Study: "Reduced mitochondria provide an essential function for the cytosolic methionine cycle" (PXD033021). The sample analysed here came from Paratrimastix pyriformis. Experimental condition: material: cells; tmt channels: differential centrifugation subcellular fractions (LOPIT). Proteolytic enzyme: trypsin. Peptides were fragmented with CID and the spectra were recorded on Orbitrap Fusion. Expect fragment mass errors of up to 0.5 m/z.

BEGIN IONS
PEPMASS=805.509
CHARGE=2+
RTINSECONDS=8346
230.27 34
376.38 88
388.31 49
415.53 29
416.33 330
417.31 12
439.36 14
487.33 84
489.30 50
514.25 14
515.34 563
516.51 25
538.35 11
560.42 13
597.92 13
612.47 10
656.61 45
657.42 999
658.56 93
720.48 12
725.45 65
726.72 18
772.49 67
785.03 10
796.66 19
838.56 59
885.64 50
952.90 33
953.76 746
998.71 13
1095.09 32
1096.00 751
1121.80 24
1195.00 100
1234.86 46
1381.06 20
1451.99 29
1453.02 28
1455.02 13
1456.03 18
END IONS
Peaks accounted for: y(1) (376.38) | y(2) (489.30) | y(3) (560.42) | y(4) (657.42) | y(5) (772.49) | y(6) (885.64) | y(8) (1096.00) | y(9) (1195.00) | b(1) (416.33) | b(2) (515.34) | b(3) (612.47) | b(4) (725.45) | b(5) (838.56) | b(6) (953.76) | b(8) (1121.80) | b(9) (1234.86) | a(1) (388.31) | a(2) (487.33) | b(1) M+1 (417.31) | b(2) M+1 (516.51) | y(4) M+1 (658.56)
Suggested sequence: [+229.1629]-WVPIIDPAIK[+229.1629] (confidence 0.99)
Bond coverage: 9 of 9; Protein: Maltase (PAPYR_2976, A0ABQ8UVG1); Protein positions: 340-349; Neutral mass: 1609.003 Da